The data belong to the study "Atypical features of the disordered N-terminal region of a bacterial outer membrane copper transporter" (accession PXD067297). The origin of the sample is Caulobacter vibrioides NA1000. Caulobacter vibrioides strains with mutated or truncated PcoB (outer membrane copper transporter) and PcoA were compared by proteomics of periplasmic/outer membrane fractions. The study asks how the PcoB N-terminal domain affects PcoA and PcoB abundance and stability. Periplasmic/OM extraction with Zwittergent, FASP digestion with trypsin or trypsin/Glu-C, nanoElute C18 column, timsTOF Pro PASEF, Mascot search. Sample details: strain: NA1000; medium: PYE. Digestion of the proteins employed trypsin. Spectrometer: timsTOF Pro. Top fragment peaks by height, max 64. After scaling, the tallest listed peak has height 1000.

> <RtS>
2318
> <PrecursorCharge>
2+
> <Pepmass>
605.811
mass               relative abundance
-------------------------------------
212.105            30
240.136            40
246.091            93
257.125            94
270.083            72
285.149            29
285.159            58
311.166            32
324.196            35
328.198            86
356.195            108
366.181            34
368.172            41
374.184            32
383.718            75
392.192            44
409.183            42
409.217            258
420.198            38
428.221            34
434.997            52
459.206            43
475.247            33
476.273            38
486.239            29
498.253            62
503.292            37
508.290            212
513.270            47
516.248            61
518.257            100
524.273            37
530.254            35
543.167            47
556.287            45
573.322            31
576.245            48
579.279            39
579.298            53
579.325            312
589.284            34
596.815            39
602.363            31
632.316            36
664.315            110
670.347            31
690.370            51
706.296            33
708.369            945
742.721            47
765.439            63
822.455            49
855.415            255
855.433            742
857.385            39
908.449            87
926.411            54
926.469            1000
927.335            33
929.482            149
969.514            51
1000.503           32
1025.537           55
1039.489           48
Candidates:
1) GGAVAFEAVSFR, probability 0.99
Modifications: none
Backbone bonds with an ion: 7 of 11
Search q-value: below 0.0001
From protein: Fe-S cluster assembly ABC-type transport system, permease and ATPase components (CCNA_01374, A0A0H3C7S0)
Position in protein: 398-409
Order not shown by the fragments: G1-A3, S10-R12
Fragment assignments:
* 409.22 = y3 +SFR
* 508.29 = y4 +V
* 579.33 = y5 +A
* 708.37 = y6 +E
* 855.43 = y7 +F
* 428.22 = y7^2
* 926.47 = y8 +A
* 1025.54 = y9 +V
* 513.27 = y9^2
* 285.16 = b4
* 356.20 = b5 +A
* 632.32 = b7 +FE
* 392.19 = y3-NH3
* 690.37 = y6-H2O
* 908.45 = y8-H2O
* 328.20 = a5
* 596.82 = parent-H2O^2